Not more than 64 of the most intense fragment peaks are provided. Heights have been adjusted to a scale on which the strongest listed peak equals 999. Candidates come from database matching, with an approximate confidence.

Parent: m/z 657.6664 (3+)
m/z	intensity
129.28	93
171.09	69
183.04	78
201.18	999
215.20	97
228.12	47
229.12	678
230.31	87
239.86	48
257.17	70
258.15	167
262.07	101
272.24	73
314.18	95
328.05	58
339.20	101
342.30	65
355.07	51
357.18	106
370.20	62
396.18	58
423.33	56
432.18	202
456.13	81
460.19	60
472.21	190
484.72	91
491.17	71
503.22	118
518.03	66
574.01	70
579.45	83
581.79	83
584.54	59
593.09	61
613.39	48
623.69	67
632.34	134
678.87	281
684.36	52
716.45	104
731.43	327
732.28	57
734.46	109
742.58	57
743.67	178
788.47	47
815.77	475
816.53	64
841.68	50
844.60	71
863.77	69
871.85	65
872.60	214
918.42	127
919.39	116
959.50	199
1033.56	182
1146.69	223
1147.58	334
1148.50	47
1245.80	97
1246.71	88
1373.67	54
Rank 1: DLLGAQQVLDSDHFGLDK (prob. 0.99)
Share of listed intensity explained: 49%; Measured neutral mass: 1969.977 Da
Fragment ions:
y1-H2O+: 129.28
a2+: 201.18
b2+: 229.12
y2+: 262.07
a3+: 314.18
b3+: 342.30
y3-H2O+: 357.18
y4+: 432.18
y10++: 574.01
y5+: 579.45
y16+++: 581.79
y11++: 623.69
y6+: 716.45
y13-H2O++: 742.58
y15++: 815.77
y16++: 871.85
y8+: 918.42
y9+: 1033.56
y10+: 1146.69
y11+: 1245.80
y11+ isotope: 1246.71
y12+: 1373.67

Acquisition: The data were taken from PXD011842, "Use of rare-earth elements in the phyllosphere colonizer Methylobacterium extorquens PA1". The sample is from Methylorubrum extorquens PA1. Conditions of this sample: strain: PA1; material: bacterial cells. Proteins were proteolysed with trypsin. Fragmentation: HCD; instrument: Orbitrap Fusion. Fragment masses are of low resolution, good to about 0.5 m/z.